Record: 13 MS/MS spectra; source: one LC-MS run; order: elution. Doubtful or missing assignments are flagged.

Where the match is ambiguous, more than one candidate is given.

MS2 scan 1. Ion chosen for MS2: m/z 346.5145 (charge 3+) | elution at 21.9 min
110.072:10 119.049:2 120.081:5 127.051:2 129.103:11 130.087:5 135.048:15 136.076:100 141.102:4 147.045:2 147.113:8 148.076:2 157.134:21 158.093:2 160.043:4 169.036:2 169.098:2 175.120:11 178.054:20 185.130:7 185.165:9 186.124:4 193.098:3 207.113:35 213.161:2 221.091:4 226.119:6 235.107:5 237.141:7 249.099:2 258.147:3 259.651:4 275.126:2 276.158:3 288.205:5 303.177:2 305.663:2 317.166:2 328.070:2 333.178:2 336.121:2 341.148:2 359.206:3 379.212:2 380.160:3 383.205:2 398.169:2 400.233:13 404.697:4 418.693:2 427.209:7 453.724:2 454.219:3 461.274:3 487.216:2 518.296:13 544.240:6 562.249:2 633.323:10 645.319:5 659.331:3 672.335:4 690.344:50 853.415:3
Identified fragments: 147.113 -> y1 +K; 276.158 -> y2 +E; 461.274 -> y3 +K(cam); 518.296 -> y4 +G; 259.651 -> y4 2+; 633.323 -> y5 +D; 317.166 -> y5 2+; 690.344 -> y6 +G; 853.415 -> y7 +Y; 427.209 -> y7 2+; 185.130 -> b2 +LA; 129.103 -> y1-H2O; 130.087 -> y1-NH3; 258.147 -> y2-H2O; 672.335 -> y6-H2O; 418.693 -> y7-NH3 2+; 453.724 -> y8-H2O 2+; 454.219 -> y8-NH3 2+; 157.134 -> a2; 193.098 -> int(YG-CO); 207.113 -> int(AY-CO); 221.091 -> int(YG); 235.107 -> int(AY); 336.121 -> int(YGD); 487.216 -> int(DGK(cam)E); 136.076 -> Y immonium
Top candidate: LAYGDGK(cam)EK
Estimated confidence: 0.75

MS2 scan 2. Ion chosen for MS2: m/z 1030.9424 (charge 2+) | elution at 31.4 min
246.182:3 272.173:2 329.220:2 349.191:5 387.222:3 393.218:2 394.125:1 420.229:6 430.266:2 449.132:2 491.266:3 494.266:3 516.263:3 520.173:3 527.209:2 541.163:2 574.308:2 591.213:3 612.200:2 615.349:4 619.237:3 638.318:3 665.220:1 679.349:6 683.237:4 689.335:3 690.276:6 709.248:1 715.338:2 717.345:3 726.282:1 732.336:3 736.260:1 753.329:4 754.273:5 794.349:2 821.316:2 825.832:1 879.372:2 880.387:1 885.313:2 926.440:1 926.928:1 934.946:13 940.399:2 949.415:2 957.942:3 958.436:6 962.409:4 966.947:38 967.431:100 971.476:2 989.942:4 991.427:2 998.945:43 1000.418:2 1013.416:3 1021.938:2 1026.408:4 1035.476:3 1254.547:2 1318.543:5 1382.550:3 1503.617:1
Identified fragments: 246.182 -> y2 +VK; 393.218 -> y3 +M(ox); 494.266 -> y4 +T; 679.349 -> y6 +GQ; 1035.476 -> y10; 387.222 -> b3 +RVM; 516.263 -> b4 +E; 732.336 -> b6 +SE; 1026.408 -> b8 +M(diox)M; 1382.550 -> b12; 329.220 -> y3-CH4SO; 430.266 -> y4-CH4SO; 615.349 -> y6-CH4SO; 971.476 -> y10-CH4SO; 825.832 -> b15-H2O 2+; 998.945 -> precursor-CH4SO 2+; 1021.938 -> precursor-H2O 2+
Top candidate: RVMESEM(diox)MPSGDGQTM(ox)VK
Estimated confidence: 0.20
Also possible: RVMESEMM(diox)PSGDGQTM(ox)VK (0.20)
Localization is not certain.

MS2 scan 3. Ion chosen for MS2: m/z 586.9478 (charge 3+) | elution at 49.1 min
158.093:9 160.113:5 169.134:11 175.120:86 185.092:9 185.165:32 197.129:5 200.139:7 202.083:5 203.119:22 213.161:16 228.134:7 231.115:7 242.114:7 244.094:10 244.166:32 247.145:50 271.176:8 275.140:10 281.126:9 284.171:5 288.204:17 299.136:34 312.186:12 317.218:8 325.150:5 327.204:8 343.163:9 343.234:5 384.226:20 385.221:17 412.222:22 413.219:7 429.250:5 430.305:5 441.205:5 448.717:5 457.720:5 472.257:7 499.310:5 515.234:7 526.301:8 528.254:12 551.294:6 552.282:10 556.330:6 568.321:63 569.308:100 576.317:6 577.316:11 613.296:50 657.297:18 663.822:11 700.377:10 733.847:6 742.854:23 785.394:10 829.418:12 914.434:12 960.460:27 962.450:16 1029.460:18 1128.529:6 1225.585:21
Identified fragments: 175.120 -> y1 +R; 528.254 -> y4 +SEH; 657.297 -> y5 +E; 785.394 -> y6 +K; 914.434 -> y7 +E; 457.720 -> y7 2+; 1029.460 -> y8 +D; 515.234 -> y8 2+; 1128.529 -> y9 +V; 1225.585 -> y10 +P; 613.296 -> y10 2+; 663.822 -> y11 2+ +T; 742.854 -> y13 2+ +GT; 275.140 -> b2 +(+26)-TF; 158.093 -> y1-NH3; 448.717 -> y7-H2O 2+; 733.847 -> y13-H2O 2+; 247.145 -> a2
Top candidate: (+26)-TFGTTPVDEKESEHR
Estimated confidence: 0.80

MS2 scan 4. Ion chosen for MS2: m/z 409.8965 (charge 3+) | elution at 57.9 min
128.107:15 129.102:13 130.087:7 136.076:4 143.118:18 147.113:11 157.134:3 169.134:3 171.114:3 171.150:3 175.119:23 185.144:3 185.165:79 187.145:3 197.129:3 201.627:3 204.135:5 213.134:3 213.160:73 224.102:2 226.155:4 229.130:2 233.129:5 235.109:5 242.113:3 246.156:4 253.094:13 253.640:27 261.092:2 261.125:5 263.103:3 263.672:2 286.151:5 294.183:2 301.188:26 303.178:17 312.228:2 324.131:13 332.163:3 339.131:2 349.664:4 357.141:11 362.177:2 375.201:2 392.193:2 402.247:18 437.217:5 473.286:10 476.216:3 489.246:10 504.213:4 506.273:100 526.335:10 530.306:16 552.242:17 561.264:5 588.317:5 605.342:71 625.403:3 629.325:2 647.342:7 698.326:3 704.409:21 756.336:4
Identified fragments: 147.113 -> y1 +K; 204.135 -> y2 +G; 301.188 -> y3 +P; 526.335 -> y5 +PK; 263.672 -> y5 2+; 625.403 -> y6 +V; 242.113 -> b2 +(ac)-AQ; 357.141 -> b3 +D; 504.213 -> b4 +F; 129.102 -> y1-H2O; 130.087 -> y1-NH3; 224.102 -> b2-H2O; 339.131 -> b3-H2O; 476.216 -> a4
Top candidate: (ac)-AQDFVVPKPGK
Estimated confidence: 0.40

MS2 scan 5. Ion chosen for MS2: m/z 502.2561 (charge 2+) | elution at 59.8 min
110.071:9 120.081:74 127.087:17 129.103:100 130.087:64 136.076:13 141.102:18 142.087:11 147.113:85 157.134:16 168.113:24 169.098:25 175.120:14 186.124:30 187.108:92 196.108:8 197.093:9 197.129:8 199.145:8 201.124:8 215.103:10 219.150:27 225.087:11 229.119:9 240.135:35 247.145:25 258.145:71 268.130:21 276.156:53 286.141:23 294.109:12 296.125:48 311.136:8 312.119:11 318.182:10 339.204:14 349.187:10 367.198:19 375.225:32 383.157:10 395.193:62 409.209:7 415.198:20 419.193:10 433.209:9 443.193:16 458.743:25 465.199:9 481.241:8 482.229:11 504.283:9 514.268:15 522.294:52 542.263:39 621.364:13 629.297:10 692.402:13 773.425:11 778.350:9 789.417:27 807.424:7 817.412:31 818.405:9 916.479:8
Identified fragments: 147.113 -> y1 +K; 276.156 -> y2 +E; 375.225 -> y3 +V; 522.294 -> y4 +F; 621.364 -> y5 +V; 692.402 -> y6 +A; 807.424 -> y7 +D; 197.093 -> b2 +N(-nh3)V; 312.119 -> b3 +D; 383.157 -> b4 +A; 482.229 -> b5 +V; 629.297 -> b6 +F; 129.103 -> y1-H2O; 130.087 -> y1-NH3; 258.145 -> y2-H2O; 504.283 -> y4-H2O; 789.417 -> y7-H2O; 294.109 -> b3-H2O; 465.199 -> b5-NH3; 169.098 -> a2; 286.141 -> int(VDA); 318.182 -> int(AVF); 433.209 -> int(DAVF); 120.081 -> F immonium
Top candidate: N(-nh3)VDAVFVEK
Estimated confidence: 0.40

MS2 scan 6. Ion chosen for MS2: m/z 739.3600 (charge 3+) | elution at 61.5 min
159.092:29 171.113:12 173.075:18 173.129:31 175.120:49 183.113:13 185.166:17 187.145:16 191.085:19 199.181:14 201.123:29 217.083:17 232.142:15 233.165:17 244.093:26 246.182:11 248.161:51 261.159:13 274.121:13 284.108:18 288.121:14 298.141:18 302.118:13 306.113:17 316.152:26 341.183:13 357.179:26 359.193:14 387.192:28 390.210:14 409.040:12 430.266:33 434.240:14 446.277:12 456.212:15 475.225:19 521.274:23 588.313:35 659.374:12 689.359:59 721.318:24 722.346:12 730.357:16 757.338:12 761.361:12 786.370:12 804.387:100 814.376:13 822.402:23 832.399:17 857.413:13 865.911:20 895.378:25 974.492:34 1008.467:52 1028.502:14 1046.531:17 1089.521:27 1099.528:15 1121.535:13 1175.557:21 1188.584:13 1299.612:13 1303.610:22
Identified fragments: 175.120 -> y1 +R; 232.142 -> y2 +G; 475.225 -> y4 +NE; 588.313 -> y5 +I; 689.359 -> y6 +T; 804.387 -> y7 +N(deam); 974.492 -> y9 +GL; 1089.521 -> y10 +D; 1188.584 -> y11 +V; 1303.610 -> y12 +D; 822.402 -> y15 2+ +PDK; 865.911 -> y16 2+ +S; 201.123 -> b2 +VT; 316.152 -> b3 +D; 387.192 -> b4 +A; 1028.502 -> b10; 1299.612 -> b13 +VDG; 786.370 -> y7-H2O; 857.413 -> y16-NH3 2+; 183.113 -> b2-H2O; 298.141 -> b3-H2O; 173.129 -> a2; 359.193 -> a4; 171.113 -> int(AV); 217.083 -> int(TD); 244.093 -> int(NE); 288.121 -> int(TDA); 341.183 -> int(PDK); 357.179 -> int(INE); 456.212 -> int(PDKD)
Top candidate: VTDAVSPDKDVDGLN(deam)TINEGR
Estimated confidence: 0.99

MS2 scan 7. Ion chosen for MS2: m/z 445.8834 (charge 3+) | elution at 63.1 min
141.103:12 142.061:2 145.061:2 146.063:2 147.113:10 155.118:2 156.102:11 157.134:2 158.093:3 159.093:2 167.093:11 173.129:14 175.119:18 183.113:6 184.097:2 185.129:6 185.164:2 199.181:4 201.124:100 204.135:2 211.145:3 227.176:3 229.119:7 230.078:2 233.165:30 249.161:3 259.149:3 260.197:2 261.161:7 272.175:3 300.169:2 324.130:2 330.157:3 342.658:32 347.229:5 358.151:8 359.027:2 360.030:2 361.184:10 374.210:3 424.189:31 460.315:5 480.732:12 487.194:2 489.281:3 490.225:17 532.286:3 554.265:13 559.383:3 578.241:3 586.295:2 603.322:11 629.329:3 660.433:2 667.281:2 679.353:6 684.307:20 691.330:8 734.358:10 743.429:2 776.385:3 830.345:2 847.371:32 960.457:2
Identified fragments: 175.119 -> y1 +R; 361.184 -> y3 +GE; 490.225 -> y4 +E; 684.307 -> y5 +H(cam); 342.658 -> y5 2+; 847.371 -> y6 +Y; 424.189 -> y6 2+; 960.457 -> y7 +I; 480.732 -> y7 2+; 554.265 -> y8 2+ +F; 229.119 -> b2 +DI; 158.093 -> y1-NH3; 667.281 -> y5-NH3; 830.345 -> y6-NH3; 201.124 -> a2; 233.165 -> int(IF-CO); 261.161 -> int(IF); 324.130 -> int(H(cam)E); 330.157 -> int(YH(cam)-CO); 358.151 -> int(YH(cam)); 487.194 -> int(YH(cam)E)
Top candidate: DIFIYH(cam)EGER
Estimated confidence: 0.75

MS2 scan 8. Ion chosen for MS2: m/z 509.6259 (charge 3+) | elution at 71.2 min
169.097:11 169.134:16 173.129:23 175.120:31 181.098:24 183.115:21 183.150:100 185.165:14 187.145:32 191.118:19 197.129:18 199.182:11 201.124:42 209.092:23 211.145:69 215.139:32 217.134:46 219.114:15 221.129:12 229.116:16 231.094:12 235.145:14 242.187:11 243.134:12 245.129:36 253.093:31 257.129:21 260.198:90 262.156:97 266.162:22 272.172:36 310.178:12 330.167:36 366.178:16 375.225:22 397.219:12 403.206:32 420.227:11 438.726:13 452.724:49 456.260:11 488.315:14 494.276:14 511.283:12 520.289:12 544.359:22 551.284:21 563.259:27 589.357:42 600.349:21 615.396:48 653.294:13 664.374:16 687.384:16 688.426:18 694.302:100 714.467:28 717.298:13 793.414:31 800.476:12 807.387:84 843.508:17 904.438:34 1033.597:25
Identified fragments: 260.198 -> y2 +IK; 375.225 -> y3 +D; 488.315 -> y4 +I; 589.357 -> y5 +T; 688.426 -> y6 +V; 1033.597 -> y9 +PFT; 366.178 -> b3 +LN(deam)H; 494.276 -> b4 +K; 420.227 -> b7 2+ +PFT; 520.289 -> b9 2+ +VT; 242.187 -> y2-H2O; 511.283 -> b9-H2O 2+; 201.124 -> a2
Top candidate: LN(deam)HKPFTVTIDIK
Estimated confidence: 0.95

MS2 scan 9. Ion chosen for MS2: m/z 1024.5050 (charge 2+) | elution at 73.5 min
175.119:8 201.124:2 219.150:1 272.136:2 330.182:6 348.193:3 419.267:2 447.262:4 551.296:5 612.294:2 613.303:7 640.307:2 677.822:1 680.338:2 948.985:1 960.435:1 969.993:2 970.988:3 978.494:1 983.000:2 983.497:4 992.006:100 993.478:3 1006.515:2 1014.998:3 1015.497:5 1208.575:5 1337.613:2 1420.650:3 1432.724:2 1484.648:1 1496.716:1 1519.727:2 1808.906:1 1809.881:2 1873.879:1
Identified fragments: 175.119 -> y1 +R; 551.296 -> y4 +YVN; 680.338 -> y5 +E; 613.303 -> y9 2+; 677.822 -> y10 2+ +E; 201.124 -> b2 +VT; 348.193 -> b3 +F; 447.262 -> b4 +V; 1496.716 -> b12; 272.136 -> y2-NH3; 1208.575 -> y9-NH3; 1337.613 -> y10-NH3; 1484.648 -> y11-NH3; 330.182 -> b3-H2O; 1432.724 -> b12-CH4SO; 419.267 -> a4; 992.006 -> precursor-CH4SO 2+; 1014.998 -> precursor-H2O 2+; 1015.497 -> precursor-NH3 2+
Top candidate: VTFVVM(ox)EPYREEYVNR at M+1
Estimated confidence: 0.99

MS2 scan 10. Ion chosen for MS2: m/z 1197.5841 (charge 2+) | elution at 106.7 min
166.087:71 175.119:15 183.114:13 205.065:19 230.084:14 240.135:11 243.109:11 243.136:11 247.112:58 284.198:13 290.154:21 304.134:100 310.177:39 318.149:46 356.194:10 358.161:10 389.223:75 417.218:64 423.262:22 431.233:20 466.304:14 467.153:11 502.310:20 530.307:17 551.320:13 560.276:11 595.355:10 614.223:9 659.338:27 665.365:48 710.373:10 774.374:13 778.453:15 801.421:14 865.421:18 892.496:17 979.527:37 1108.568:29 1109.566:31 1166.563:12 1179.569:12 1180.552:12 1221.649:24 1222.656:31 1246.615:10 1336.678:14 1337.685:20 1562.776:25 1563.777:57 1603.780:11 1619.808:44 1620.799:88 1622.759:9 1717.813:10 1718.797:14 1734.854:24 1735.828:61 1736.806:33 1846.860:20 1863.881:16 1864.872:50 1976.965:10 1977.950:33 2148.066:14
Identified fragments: 310.177 -> y2 +YK; 423.262 -> y3 +L; 551.320 -> y4 +Q; 665.365 -> y5 +N; 778.453 -> y6 +I; 892.496 -> y7 +N; 979.527 -> y8 +S; 1108.568 -> y9 +E; 1221.649 -> y10 +L; 1336.678 -> y11 +N(deam); 1562.776 -> y13 +PE; 1619.808 -> y14 +G; 1863.881 -> y16 +ED; 1976.965 -> y17 +L; 247.112 -> b2 +VM(ox); 304.134 -> b3 +G; 417.218 -> b4 +L; 530.307 -> b5 +L; 659.338 -> b6 +E; 774.374 -> b7 +D; 1717.813 -> y15-NH3; 1846.860 -> y16-NH3; 183.114 -> b2-CH4SO; 240.135 -> b3-CH4SO; 466.304 -> b5-CH4SO; 710.373 -> b7-CH4SO; 389.223 -> a4; 502.310 -> a5; 284.198 -> int(GLL); 318.149 -> int(M(ox)GL); 356.194 -> int(INQ); 358.161 -> int(LED); 431.233 -> int(M(ox)GLL); 1109.566 -> y9 isotope; 1222.656 -> y10 isotope; 1337.685 -> y11 isotope; 1563.777 -> y13 isotope; 1620.799 -> y14 isotope; 1864.872 -> y16 isotope
Top candidate: VM(ox)GLLEDGPEN(deam)LESNINQLYK at M+1
Estimated confidence: 0.90

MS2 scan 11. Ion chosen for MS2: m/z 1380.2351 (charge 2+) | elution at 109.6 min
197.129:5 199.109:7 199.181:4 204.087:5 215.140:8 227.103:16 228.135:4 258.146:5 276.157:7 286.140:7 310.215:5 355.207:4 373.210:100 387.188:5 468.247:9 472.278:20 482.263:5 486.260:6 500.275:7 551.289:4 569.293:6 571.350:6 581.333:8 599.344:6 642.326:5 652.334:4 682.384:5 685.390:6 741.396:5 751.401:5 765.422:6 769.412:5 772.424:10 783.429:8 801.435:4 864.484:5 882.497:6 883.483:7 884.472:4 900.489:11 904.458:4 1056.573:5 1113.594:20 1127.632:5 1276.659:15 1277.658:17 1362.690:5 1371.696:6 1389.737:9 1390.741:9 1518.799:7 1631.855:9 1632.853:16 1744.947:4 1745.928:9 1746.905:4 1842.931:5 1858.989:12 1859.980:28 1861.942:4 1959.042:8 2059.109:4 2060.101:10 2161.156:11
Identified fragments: 276.157 -> y2 +EK; 373.210 -> y3 +P; 472.278 -> y4 +V; 571.350 -> y5 +V; 685.390 -> y6 +N; 772.424 -> y7 +S; 900.489 -> y8 +Q; 1056.573 -> y10 +GV; 1113.594 -> y11 +G; 1276.659 -> y12 +Y; 1389.737 -> y13 +L; 1518.799 -> y14 +Q(deam); 1632.853 -> y15 +N; 1745.928 -> y16 +L; 1959.042 -> y18 +VN; 2060.101 -> y19 +T; 2161.156 -> y20 +T; 215.140 -> b2 +LT; 500.275 -> b5 +IGD; 599.344 -> b6 +V; 801.435 -> b8 +TT; 1127.632 -> b11 +VNL; 1859.980 -> b18; 258.146 -> y2-H2O; 197.129 -> b2-H2O; 310.215 -> b3-H2O; 482.263 -> b5-H2O; 581.333 -> b6-H2O; 682.384 -> b7-H2O; 783.429 -> b8-H2O; 882.497 -> b9-H2O; 1842.931 -> b18-NH3; 1371.696 -> precursor-NH3 2+; 199.109 -> int(PE-CO); 227.103 -> int(PE); 228.135 -> int(NL); 286.140 -> int(IGD); 387.188 -> int(TIGD); 1277.658 -> y12 isotope; 1390.741 -> y13 isotope
Top candidate: LTIGDVTTVNLNQ(deam)LYGGVQSNVVPEK
Estimated confidence: 0.55
Also possible: LTIGDVTTVNLN(deam)QLYGGVQSNVVPEK (0.30); LTIGDVTTVNLNQLYGGVQSNVVPEK at M+1 (0.05)
Either deamidation, or the instrument picked a heavier isotope.

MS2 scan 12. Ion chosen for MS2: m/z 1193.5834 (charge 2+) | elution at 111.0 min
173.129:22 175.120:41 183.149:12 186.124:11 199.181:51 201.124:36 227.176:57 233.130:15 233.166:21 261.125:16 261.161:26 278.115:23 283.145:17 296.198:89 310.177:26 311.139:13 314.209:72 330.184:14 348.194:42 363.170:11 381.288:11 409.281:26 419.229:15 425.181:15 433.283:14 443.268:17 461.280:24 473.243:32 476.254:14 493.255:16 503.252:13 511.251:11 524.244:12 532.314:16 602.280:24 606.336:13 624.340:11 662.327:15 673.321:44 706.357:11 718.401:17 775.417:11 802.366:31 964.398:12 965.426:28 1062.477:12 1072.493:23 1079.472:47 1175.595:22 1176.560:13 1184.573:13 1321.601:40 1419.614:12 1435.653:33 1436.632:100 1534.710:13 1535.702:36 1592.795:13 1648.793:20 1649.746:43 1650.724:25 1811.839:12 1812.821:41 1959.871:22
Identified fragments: 310.177 -> y2 +YK; 473.243 -> y3 +Y; 602.280 -> y4 +E; 673.321 -> y5 +A; 802.366 -> y6 +E; 965.426 -> y7 +Y; 1079.472 -> y8 +N; 1321.601 -> y10 +EI; 1436.632 -> y11 +N(deam); 1535.702 -> y12 +V; 1649.746 -> y13 +N; 1812.821 -> y14 +Y; 1959.871 -> y15 +F; 227.176 -> b2 +IL; 314.209 -> b3 +S; 1419.614 -> y11-NH3; 296.198 -> b3-H2O; 409.281 -> b4-H2O; 199.181 -> a2; 1184.573 -> precursor-H2O 2+; 173.129 -> int(LS-CO); 201.124 -> int(LS); 233.166 -> int(LF-CO); 261.161 -> int(LF); 278.115 -> int(YN); 283.145 -> int(FY-CO); 311.139 -> int(FY); 330.184 -> int(SLF-H2O); 348.194 -> int(SLF); 425.181 -> int(FYN); 461.280 -> int(LSLF)
Top candidate: ILSLFYNVN(deam)EINYEAEYYK
Estimated confidence: 0.95

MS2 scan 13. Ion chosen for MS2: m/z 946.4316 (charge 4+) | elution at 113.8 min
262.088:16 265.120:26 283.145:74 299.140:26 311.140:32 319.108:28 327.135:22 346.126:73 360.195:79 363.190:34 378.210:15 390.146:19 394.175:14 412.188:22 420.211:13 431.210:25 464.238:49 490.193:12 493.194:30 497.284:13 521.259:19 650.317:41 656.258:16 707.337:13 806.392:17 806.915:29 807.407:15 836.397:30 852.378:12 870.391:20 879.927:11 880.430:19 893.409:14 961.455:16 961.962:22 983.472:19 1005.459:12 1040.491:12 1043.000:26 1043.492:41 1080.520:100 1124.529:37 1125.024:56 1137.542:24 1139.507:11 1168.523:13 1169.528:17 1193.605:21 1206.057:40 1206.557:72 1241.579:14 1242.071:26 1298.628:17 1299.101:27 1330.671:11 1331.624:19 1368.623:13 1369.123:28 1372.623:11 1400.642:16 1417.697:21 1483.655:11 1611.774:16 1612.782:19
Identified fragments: 363.190 -> y3 +SEK; 464.238 -> y4 +T; 650.317 -> y5 +W; 836.397 -> y6 +W; 1080.520 -> y8 +PF; 1193.605 -> y9 +L; 1330.671 -> y10 +H; 1417.697 -> y11 +S; 1611.774 -> y12 +H(cam); 806.392 -> y12 2+; 879.927 -> y13 2+ +F; 961.455 -> y14 2+ +Y; 1043.000 -> y15 2+ +Y; 1124.529 -> y16 2+ +Y; 1206.057 -> y17 2+ +Y; 1241.579 -> y18 2+ +A; 870.391 -> b7; 983.472 -> b8 +I; 1040.491 -> b9 +G; 1372.623 -> b12 +M(ox)NA; 1400.642 -> b22 2+; 360.195 -> b3-H2O; 852.378 -> b7-H2O; 1169.528 -> b10-H2O; 262.088 -> int(M(ox)N); 265.120 -> int(TY); 283.145 -> int(YF-CO); 299.140 -> int(YY-CO); 311.140 -> int(YF); 319.108 -> int(GM(ox)N); 327.135 -> int(YY); 346.126 -> int(TED); 390.146 -> int(GM(ox)NA); 394.175 -> int(TYF-H2O); 412.188 -> int(TYF); 431.210 -> int(PFW); 493.194 -> int(FTED); 880.430 -> y13 2+ isotope; 961.962 -> y14 2+ isotope; 1043.492 -> y15 2+ isotope; 1125.024 -> y16 2+ isotope; 1206.557 -> y17 2+ isotope; 1242.071 -> y18 2+ isotope; 1612.782 -> y12 isotope
Top candidate: LTYFTEDIGM(ox)NAYYYYFH(cam)SHLPFWWTSEK
Estimated confidence: 0.75

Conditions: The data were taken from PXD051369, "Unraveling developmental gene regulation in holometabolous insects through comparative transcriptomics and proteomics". In terms of species, the sample is from Bombyx mori. Cleavage enzyme: trypsin. Which instrument and fragmentation? Orbitrap Exploris 480 and HCD.